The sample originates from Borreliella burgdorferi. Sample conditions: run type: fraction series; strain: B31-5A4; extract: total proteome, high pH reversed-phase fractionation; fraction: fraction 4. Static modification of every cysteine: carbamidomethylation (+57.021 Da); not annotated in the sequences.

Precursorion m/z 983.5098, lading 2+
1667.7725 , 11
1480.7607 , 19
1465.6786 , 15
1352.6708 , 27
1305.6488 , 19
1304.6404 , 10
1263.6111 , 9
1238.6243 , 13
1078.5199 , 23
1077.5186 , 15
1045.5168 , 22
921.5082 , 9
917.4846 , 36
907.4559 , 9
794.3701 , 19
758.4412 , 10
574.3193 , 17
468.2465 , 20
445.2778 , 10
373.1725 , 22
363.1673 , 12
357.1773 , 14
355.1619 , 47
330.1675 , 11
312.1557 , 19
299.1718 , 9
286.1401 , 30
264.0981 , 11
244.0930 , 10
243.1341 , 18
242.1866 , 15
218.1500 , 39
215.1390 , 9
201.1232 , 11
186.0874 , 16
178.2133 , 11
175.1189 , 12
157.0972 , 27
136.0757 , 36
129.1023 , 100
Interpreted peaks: no ion series assigned
First choice: not identified